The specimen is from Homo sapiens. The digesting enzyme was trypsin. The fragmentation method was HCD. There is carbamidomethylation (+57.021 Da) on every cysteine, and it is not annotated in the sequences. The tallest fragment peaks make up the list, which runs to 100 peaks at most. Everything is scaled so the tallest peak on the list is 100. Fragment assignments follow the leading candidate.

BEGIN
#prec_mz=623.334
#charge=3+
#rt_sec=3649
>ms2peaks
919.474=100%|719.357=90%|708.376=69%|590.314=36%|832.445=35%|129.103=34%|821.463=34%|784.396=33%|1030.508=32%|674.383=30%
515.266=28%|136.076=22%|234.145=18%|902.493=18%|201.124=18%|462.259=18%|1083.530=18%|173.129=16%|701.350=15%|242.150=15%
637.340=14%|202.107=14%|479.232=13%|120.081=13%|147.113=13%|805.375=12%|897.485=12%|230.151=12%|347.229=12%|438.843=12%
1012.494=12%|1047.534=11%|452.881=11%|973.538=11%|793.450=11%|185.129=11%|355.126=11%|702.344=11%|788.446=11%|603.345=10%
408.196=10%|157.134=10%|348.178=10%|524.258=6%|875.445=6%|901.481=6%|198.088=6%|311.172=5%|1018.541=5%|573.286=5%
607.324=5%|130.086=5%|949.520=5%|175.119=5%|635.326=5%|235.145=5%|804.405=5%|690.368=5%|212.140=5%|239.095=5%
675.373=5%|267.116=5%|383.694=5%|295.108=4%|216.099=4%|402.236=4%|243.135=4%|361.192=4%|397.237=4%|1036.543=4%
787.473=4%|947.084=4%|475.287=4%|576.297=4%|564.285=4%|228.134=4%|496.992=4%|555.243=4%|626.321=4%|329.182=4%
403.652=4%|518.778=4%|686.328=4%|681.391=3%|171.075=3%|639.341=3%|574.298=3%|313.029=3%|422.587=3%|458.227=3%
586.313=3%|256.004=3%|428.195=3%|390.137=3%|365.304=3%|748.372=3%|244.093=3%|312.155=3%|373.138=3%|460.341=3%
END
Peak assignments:
mz,ion
919.474,y8
719.357,y6
708.376,b6
590.314,y5
832.445,y7
129.103,y1-H2O
821.463,b7
1030.508,y9-NH3
515.266,y9-H2O(2+)
136.076,Y immonium
234.145,y2
201.124,int. SL
462.259,y4
173.129,int. SL-CO
701.350,y6-H2O
242.150,int. LQ
637.340,b5
479.232,int. MYLA
147.113,y1
230.151,b2
347.229,y3
1047.534,y9
185.129,int. LA
355.126,int. EQD-H2O
408.196,int. MYL
157.134,int. LA-CO
524.258,b4
198.088,int. QS-H2O
311.172,int. LQS-H2O
1018.541,b9-H2O
573.286,y5-NH3
607.324,y11-H2O(2+)
130.086,y1-NH3
949.520,b8
690.368,b6-H2O
212.140,b2-H2O
216.099,int. QS
243.135,int. LE
361.192,b3
1036.543,b9
329.182,int. LQS
518.778,b9(2+)
458.227,int. QSLE
244.093,int. QD
373.138,int. EQD
Proposed sequence: TKMYLALQSLEQDLSK
Estimated confidence: 99%
PTMs: none; Explained intensity: 66%; Protein: Mediator of RNA polymerase II transcription subunit 1 (MED1, Q15648); Position in protein: 171-186; Organism: Homo sapiens; Order not shown by the fragments: T1-K2